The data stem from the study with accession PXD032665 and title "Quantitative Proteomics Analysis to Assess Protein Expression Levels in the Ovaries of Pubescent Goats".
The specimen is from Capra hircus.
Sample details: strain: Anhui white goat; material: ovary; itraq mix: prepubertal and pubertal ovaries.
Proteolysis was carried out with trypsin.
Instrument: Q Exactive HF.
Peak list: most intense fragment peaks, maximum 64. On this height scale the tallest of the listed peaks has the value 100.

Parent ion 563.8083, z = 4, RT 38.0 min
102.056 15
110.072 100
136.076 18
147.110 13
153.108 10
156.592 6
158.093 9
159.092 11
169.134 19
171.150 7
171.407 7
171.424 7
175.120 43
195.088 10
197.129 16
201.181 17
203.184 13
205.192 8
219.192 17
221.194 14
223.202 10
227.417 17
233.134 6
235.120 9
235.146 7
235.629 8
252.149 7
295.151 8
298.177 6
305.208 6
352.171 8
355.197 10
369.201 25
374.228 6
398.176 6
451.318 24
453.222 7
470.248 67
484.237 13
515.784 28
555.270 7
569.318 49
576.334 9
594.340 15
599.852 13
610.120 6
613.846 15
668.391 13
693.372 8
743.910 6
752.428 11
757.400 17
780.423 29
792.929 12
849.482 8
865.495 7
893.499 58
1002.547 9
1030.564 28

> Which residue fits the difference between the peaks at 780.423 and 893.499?
A difference of 113.076 is observed; it matches leucine or isoleucine (L/I), residue mass 113.084.

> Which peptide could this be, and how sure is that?
[+304.2054]-STTWLHPVTGEAVVTGHR (firm, 99%)

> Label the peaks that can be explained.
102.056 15 Imm-E
110.072 100 Imm-H
136.076 18 n/a
147.110 13 n/a
153.108 10 n/a
156.592 6 y2++
158.093 9 y1-NH3
159.092 11 Imm-W
169.134 19 internal-PV-CO
171.150 7 n/a
171.407 7 n/a
171.424 7 n/a
175.120 43 y1
195.088 10 internal-GH
197.129 16 internal-PV
201.181 17 n/a
203.184 13 n/a
205.192 8 n/a
219.192 17 n/a
221.194 14 n/a
223.202 10 n/a
227.417 17 n/a
233.134 6 n/a
235.120 9 internal-HP
235.146 7 n/a
235.629 8 y4++
252.149 7 n/a
295.151 8 y2-NH3
298.177 6 internal-PVT
305.208 6 n/a
352.171 8 y3-NH3
355.197 10 internal-PVTG
369.201 25 y3
374.228 6 n/a
398.176 6 n/a
451.318 24 n/a
453.222 7 y4-NH3
470.248 67 y4
484.237 13 n/a
515.784 28 b6++
555.270 7 n/a
569.318 49 y5
576.334 9 b3-H2O
594.340 15 b3
599.852 13 n/a
610.120 6 n/a
613.846 15 b8++
668.391 13 y6
693.372 8 b17+++
743.910 6 n/a
752.428 11 a4
757.400 17 b11++
780.423 29 b4
792.929 12 b12++
849.482 8 n/a
865.495 7 n/a
893.499 58 b5
1002.547 9 n/a
1030.564 28 b6

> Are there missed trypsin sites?
None present.

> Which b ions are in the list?
b3, b4, b5, b6, b8, b11, b12 and b17.